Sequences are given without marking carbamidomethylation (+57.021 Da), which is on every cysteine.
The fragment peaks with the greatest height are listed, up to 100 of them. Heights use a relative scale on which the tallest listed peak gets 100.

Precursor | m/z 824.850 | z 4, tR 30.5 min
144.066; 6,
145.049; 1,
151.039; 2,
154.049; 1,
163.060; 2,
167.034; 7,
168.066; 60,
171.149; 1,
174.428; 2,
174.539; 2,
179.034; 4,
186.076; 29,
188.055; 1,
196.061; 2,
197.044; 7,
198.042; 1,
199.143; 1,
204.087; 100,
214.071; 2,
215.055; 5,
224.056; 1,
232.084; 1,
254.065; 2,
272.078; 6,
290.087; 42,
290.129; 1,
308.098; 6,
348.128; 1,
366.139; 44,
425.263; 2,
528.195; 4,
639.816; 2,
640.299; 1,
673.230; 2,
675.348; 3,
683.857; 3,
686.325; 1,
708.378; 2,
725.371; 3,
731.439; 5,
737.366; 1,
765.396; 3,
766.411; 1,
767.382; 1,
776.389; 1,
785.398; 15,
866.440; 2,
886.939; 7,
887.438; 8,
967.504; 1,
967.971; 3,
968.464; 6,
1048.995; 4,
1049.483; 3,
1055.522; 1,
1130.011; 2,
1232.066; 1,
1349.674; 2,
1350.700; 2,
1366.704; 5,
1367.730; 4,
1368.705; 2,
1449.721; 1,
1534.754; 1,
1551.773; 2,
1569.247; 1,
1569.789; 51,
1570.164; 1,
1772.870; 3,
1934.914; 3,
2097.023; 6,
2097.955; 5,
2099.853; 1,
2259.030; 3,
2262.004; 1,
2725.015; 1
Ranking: {"VVN[Glycan:HexNAc4Hex5NeuGc1]STTGPGEHLR": "90%"}
Mods: an N-glycan of composition HexNAc4Hex5NeuGc1 on N3; Formula: C130H214N24O74; Theoretical neutral mass: 3295.3720 Da; Intensity explained: 79%; Bond coverage: 6 of 12; Precursor neutral mass: 3295.371 Da
Ion assignments: 204.09 oxonium HexNAc | 168.07 oxonium HexNAc-2H2O | 1569.79 Y1+ | 366.14 oxonium HexHexNAc | 290.09 oxonium NeuGc-H2O | 186.08 oxonium HexNAc-H2O | 785.40 Y1++ | 887.44 Y2++ M+1 | 886.94 Y2++ | 308.10 oxonium NeuGc | 968.46 Y3++ M+1 | 144.07 oxonium HexNAc fragment | 1366.70 Y0+ | 1049.00 Y4++ | 528.20 oxonium Hex2HexNAc | 967.97 Y3++ | 1772.87 Y2+ | 683.86 Y0++ | 765.40 y7+ | 1934.91 Y3+ | 2259.03 Y5+ | 866.44 y8+ | 708.38 y6+ | 425.26 y3+ | 1130.01 Y5++ | 199.14 b2+ | 171.15 a2+ | 967.50 y9+

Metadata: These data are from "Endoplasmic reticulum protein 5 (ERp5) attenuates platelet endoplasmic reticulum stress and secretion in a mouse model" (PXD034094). Sample origin: Mus musculus. Recorded for this sample: genotype: wild type; material: platelet releasate; treatment: thrombin 0.5 U/ml; time: 5 min; sex: male. The protease used was trypsin. Instrument: Q Exactive HF, HCD.